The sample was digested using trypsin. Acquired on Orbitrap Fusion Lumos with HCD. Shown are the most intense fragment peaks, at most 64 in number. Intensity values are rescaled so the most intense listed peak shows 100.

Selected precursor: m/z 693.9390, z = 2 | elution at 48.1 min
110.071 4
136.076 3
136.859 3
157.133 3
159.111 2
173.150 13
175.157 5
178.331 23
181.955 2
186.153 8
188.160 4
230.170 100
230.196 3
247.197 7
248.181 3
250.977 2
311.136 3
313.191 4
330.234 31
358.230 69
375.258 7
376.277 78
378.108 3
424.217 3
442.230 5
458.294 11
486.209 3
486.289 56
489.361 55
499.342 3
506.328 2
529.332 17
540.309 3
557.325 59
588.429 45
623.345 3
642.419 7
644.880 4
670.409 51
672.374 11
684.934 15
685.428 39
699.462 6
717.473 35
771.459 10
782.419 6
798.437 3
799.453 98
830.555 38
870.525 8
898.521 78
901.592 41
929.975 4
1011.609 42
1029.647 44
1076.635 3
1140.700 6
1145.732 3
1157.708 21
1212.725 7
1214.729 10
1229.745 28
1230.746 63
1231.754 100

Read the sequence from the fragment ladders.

The neutral mass of the precursor (m/z 693.9390, 2+) is 1385.863 Da.

y-ion series, C-terminus onward, starting at 19.018 (water plus a proton):
y1 376.277: +357.259 = K(+229.16)
y2 489.361: +113.084 = L/I
y3 588.429: +99.068 = V
y4 717.473: +129.044 = E
y5 830.555: +113.082 = L/I
y6 901.592: +71.037 = A
y7 1029.647: +128.055 = Q
Remainder from the last y ion to MH+: 357.22 = Q with the terminal +229.16

b series, N-terminal end first, starting from the mass of a proton (1.007):
b1 358.230: +357.223 = Q with the terminal +229.16
b2 486.289: +128.059 = Q
b3 557.325: +71.036 = A
b4 670.409: +113.084 = L/I
b5 799.453: +129.044 = E
b6 898.521: +99.068 = V
b7 1011.609: +113.088 = L/I
Subtract the last b ion from the whole peptide (MH+, less water): 357.25 = K(+229.16)

[+229.1629]-QQALEVIK[+229.1629] matches; calculated mass 1385.865 Da. These steps cannot tell L from I.

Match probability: 99%
Ions assigned: 230.170 cleaved tag; 799.453 b5; 898.521 b6; 376.277 y1; 358.230 b1; 557.325 b3; 486.289 b2; 489.361 y2; 670.409 b4; 588.429 y3; 1029.647 y7; 1011.609 b7; 901.592 y6; 685.428 parent-NH3^2; 830.555 y5; 717.473 y4; 330.234 a1; 529.332 a3; 684.934 parent-H2O^2; 458.294 a2; 771.459 a5; 870.525 a6; 642.419 a4; 699.462 y4-H2O; 782.419 b5-NH3; 442.230 internal-QALE; 506.328 y7-H2O^2